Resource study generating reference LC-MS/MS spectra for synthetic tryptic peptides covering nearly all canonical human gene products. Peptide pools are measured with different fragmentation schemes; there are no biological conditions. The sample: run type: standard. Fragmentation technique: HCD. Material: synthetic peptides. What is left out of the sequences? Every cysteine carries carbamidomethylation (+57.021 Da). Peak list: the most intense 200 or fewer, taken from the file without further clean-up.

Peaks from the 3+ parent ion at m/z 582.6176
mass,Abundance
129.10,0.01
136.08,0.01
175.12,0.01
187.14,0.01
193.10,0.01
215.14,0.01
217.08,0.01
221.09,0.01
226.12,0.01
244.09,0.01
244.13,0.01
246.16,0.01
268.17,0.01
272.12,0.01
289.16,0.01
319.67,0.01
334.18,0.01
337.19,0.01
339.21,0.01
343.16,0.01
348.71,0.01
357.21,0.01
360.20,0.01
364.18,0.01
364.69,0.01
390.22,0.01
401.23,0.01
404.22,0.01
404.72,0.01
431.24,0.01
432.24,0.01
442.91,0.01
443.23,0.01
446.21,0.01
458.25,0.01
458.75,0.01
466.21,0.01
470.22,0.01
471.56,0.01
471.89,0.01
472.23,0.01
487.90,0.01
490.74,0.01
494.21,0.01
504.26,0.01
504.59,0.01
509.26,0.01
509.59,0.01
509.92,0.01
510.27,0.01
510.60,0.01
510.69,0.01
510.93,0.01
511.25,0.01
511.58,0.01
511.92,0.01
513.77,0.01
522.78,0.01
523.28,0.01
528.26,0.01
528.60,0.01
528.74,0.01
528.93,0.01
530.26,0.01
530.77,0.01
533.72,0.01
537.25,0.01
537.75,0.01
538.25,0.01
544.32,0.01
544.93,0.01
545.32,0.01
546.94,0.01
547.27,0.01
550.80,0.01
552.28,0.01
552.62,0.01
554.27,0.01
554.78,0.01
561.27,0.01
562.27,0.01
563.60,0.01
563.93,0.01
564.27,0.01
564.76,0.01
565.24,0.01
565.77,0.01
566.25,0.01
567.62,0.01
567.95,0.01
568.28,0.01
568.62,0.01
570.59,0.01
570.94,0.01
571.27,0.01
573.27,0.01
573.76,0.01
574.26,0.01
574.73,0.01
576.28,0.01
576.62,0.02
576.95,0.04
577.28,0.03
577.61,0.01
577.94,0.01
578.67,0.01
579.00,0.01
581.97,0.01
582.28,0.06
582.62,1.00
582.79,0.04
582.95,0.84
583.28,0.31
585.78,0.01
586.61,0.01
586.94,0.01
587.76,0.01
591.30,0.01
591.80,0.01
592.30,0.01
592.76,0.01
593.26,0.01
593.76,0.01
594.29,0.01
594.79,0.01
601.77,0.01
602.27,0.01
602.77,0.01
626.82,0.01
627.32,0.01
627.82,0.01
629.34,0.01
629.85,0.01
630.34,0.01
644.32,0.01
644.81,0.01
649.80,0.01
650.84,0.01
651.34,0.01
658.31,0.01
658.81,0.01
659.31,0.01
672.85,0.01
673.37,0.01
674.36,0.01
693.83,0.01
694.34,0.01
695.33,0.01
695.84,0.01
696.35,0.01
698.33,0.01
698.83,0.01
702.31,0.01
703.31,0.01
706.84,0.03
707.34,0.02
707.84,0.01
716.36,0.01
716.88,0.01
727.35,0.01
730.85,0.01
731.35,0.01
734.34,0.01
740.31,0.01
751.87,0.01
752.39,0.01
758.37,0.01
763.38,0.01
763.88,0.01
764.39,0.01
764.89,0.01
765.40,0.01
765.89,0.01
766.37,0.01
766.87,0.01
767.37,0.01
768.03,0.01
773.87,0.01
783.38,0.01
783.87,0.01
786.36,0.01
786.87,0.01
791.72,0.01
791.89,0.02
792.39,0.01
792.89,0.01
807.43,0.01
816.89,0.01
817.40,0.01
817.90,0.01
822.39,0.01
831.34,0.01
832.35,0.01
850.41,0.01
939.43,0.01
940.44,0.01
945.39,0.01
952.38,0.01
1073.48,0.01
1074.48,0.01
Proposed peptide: YGICAHENKELANAR
ID confidence: confident
Error: -0.3 ppm | Share of listed intensity explained: 90% | Backbone bonds with an ion: 14 of 14 | Neutral mass: 1744.831 Da | Stretches of unproven order: none
Ion assignments:
- p+++, 582.62
- p+++ M+1, 582.95
- p+++ M+2, 583.28
- p-NH3+++, 576.95
- y12++, 706.84
- p-NH3+++ M+1, 577.28
- y12++ M+1, 707.34
- y14++, 791.89
- p-H2O+++, 576.62
- b10++, 601.77
- y14++ M+1, 792.39
- y13+++, 509.26
- y14+++, 528.26
- y13++, 763.38
- y11++, 626.82
- p-NH3+++ M+2, 577.61
- imm Y, 136.08
- y13+++ M+1, 509.59
- y5, 544.32
- y10++, 591.30
- y8++, 458.25
- y6, 673.37
- b9++, 537.25
- b11++, 658.31
- y4, 431.24
- y13++ M+1, 763.88
- y14+++ M+1, 528.60
- b10++ M+1, 602.27
- b2, 221.09
- b11++ M+1, 658.81
- y11++ M+1, 627.32
- y12++ M+2, 707.84
- y14++ M+2, 792.89
- y10++ M+1, 591.80
- b9++ M+1, 537.75
- b3, 334.18
- y13++ M+2, 764.39
- y8++ M+1, 458.75
- y9++, 522.78
- b7, 831.34
- b12++, 693.83
- y13++ M+3, 764.89
- b10-H2O++, 592.76
- y13+++ M+2, 509.92
- b5, 565.24
- b11++ M+2, 659.31
- y9++ M+1, 523.28
- y12+++, 471.56
- y5 M+1, 545.32
- p-NH3+++ M+3, 577.94
- y14+++ M+2, 528.93
- y3, 360.20
- b4, 494.21
- b10++ M+2, 602.77
- y7++, 401.23
- b6, 702.31
- y6 M+1, 674.36
- b9-NH3++, 528.74
- y12-NH3++, 698.33
- y11++ M+2, 627.82
- b10-H2O++ M+1, 593.26
- b8, 945.39
- a2, 193.10
- b12++ M+1, 694.34
- b9, 1073.48
- b7 M+1, 832.35
- y12-NH3++ M+1, 698.83
- y4 M+1, 432.24
- b9++ M+2, 538.25
- y12+++ M+1, 471.89
- y14-NH3++, 783.38
- y6++, 337.19
- y9-H2O++, 513.77
- b6 M+1, 703.31
- a4, 466.21
- b5 M+1, 566.25
- b11-NH3++, 649.80
- y1, 175.12
- y14-NH3++ M+1, 783.87
- y10++ M+2, 592.30
- y12+++ M+2, 472.23
- y2, 246.16